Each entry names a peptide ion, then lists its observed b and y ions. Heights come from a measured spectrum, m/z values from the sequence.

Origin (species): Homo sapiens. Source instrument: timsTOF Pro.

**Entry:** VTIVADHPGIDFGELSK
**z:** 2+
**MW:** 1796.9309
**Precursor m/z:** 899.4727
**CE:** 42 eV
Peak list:
234.145  35 [y2]
314.207  30 [b3]
347.229  86 [y3]
413.276  37 [b4]
476.271  30 [y4]
484.313  34 [b5]
533.293  36 [y5]
599.340  100 [b6]
680.361  95 [y6]
736.399  70 [b7]
795.388  29 [y7]
833.452  23 [b8]
890.473  67 [b9]
908.472  13 [y8]
965.494  5 [y9]
1003.557  12 [b10]
1062.547  72 [y10]
1118.584  24 [b11]
1199.605  28 [y11]
1265.652  22 [b12]
1314.632  20 [y12]
1322.674  6 [b13]
1385.670  37 [y13]
1451.717  20 [b14]
1484.738  29 [y14]
1564.801  22 [b15]
1597.822  5 [y15]
1651.833  8 [b16]
//

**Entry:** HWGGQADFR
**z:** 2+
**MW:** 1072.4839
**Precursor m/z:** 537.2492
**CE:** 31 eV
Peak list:
322.187  100 [y2]
324.146  59 [b2]
438.188  70 [b4]
636.310  94 [y5]
693.331  36 [y6]
750.353  51 [y7]
752.311  36 [b7]
899.379  35 [b8]
936.432  38 [y8]
//

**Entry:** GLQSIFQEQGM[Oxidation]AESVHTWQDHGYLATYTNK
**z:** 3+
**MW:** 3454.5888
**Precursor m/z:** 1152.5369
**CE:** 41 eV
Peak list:
362.203  93 [y3]
386.203  94 [b4]
499.287  37 [b5]
525.267  24 [y4]
697.352  46 [y6]
774.414  61 [b7]
917.929  85 [y15²⁺]
1030.520  61 [y9]
1167.579  22 [y10]
1213.047  100 [y21²⁺]
1213.545  89 [b21²⁺]
1341.598  96 [y23²⁺]
1479.162  98 [y25²⁺]
//